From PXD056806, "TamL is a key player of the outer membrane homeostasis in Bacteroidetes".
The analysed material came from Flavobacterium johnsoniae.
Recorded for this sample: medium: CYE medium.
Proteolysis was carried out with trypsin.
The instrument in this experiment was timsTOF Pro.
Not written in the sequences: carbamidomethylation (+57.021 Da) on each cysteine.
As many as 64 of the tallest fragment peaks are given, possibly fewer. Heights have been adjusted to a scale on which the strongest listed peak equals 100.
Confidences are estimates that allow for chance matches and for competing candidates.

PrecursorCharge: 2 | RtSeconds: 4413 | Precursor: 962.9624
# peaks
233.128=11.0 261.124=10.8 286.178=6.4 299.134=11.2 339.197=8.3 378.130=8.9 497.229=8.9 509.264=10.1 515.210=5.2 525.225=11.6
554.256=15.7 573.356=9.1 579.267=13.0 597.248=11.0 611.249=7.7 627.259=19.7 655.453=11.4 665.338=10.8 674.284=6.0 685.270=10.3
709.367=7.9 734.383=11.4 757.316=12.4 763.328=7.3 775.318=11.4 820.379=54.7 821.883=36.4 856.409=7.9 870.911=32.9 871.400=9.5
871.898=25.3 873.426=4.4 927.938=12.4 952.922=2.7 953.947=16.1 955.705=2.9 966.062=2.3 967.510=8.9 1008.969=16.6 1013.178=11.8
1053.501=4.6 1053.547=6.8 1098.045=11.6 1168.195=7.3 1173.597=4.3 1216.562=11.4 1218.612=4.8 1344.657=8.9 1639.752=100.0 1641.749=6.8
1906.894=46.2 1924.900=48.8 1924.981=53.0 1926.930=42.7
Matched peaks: 1053.501 -> y9, 1216.562 -> y10, 1639.752 -> y13, 820.379 -> y13^2+, 870.911 -> y14^2+, 286.178 -> b3, 709.367 -> b6, 763.328 -> y12-NH3^2+, 953.947 -> precursor-H2O^2+, 515.210 -> internal-YYST, 674.284 -> internal-PYYYS
Shortlist:
  ALTPYYYSTFEAEIEK (high)
Molecular formula: C91H129N17O29; Calculated monoisotopic mass: 1923.9142 Da; Precursor error: -2.1 ppm; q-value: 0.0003; Source protein: Carbamoyl-phosphate synthase large subunit (SAMN05444388_10380, A0A1M7DXS4); Location: 537-552; Taxon: Flavobacterium johnsoniae; Observed mass: 1923.910 Da